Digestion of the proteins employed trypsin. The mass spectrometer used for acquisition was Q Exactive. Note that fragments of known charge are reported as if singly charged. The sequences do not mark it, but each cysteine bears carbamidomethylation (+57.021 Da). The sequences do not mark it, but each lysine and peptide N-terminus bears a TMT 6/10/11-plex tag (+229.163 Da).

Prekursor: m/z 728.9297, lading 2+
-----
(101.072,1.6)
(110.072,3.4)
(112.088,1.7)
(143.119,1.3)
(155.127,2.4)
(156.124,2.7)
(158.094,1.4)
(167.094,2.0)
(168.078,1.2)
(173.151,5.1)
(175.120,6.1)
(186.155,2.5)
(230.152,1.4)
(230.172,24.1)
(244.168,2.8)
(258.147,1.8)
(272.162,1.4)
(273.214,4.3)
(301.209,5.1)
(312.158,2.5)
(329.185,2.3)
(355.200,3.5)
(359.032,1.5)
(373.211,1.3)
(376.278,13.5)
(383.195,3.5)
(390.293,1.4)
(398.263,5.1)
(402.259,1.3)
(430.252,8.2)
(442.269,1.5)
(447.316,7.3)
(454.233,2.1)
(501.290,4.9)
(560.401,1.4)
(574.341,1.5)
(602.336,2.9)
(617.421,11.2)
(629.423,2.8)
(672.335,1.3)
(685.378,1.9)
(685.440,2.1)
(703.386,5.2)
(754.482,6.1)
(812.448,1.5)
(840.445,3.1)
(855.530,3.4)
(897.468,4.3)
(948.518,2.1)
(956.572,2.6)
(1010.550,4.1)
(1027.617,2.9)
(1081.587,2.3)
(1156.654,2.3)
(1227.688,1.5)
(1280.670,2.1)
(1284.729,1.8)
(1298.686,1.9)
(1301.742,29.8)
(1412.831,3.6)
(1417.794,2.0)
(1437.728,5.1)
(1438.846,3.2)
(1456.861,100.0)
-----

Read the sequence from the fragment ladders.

For the precursor at m/z 728.9297 in charge state 2+, the neutral mass is 1455.845 Da.

Reading from the C-terminal end, the y series starts at water plus a proton (19.018):
y1 376.278: +357.260 = K(+229.16)
y2 447.316: +71.038 = A
y3 560.401: +113.085 = L/I
y4 617.421: +57.020 = G
y5 754.482: +137.061 = H
y6 855.530: +101.048 = T
y7 956.572: +101.042 = T
y8 1027.617: +71.045 = A
y9 1156.654: +129.037 = E
Step from the final y ion to the whole peptide (MH+): 300.20 = A with the terminal +229.16

Starting from a proton (1.007), the b series reads from the N-terminus:
b1 301.209: +300.202 = A with the terminal +229.16
b2 430.252: +129.043 = E
b3 501.290: +71.038 = A
b4 602.336: +101.046 = T
b5 703.386: +101.050 = T
b6 840.445: +137.059 = H
b7 897.468: +57.023 = G
b8 1010.550: +113.082 = L/I
b9 1081.587: +71.037 = A
End of the b ladder to MH+ - H2O: 357.25 = K(+229.16)

This spectrum was matched to AEATTHGIAK, which has a computed mass of 1455.845 Da. Telling L from I takes more than these masses.

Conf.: very high
Ions assigned: 376.278 y1, 447.316 y2, 560.401 y3, 617.421 y4, 754.482 y5, 855.530 y6, 956.572 y7, 1027.617 y8, 1156.654 y9, 301.209 b1, 430.252 b2, 501.290 b3, 602.336 b4, 703.386 b5, 840.445 b6, 897.468 b7, 1010.550 b8, 1081.587 b9, 685.378 b5-H2O, 273.214 a1, 402.259 a2, 574.341 a4, 812.448 a6, 1456.861 precursor, 110.072 H immonium, 230.172 whole tag